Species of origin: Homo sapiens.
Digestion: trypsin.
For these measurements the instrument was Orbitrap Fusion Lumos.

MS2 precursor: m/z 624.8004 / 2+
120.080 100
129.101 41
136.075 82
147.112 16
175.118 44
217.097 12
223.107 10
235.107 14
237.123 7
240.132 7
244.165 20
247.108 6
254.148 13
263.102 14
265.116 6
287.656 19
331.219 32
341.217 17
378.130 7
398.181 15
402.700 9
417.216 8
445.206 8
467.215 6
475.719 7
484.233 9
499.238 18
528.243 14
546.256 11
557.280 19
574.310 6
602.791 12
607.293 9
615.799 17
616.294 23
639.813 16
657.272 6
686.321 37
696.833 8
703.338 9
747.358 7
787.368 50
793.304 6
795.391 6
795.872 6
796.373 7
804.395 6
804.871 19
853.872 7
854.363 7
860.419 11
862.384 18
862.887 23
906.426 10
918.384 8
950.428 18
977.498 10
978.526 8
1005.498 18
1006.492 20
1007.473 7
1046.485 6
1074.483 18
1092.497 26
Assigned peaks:
- immonium Y, 136.075
- y6-NH3, 787.368
- y1, 175.118
- y5-NH3, 686.321
- y2, 331.219
- prec-NH3++, 616.294
- y4-NH3, 557.280
- b9, 1074.483
- y7-NH3, 950.428
- prec-H2O++, 615.799
- b5-H2O, 528.243
- a3, 254.148
- b5, 546.256
- y6++, 402.700
- y5, 703.338
- y7++, 484.233
- b4, 445.206
- a4, 417.216
- b8, 918.384
- y7-NH3++, 475.719
- b3-NH3, 265.116
- y6, 804.395
- a9, 1046.485
- y4, 574.310
Call: (pyro)-QGIYTENERR (firm, 99%)
Modifications: cyclisation to pyroglutamate on the N-terminus
Molecular formula: C52H81N17O19
Monoisotopic mass: 1247.5895 Da
Precursor mass error: -2.6 ppm
Matched intensity: 44%
Backbone bonds with an ion: 6 of 9
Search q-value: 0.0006
Species: Homo sapiens
Neutral mass: 1247.586 Da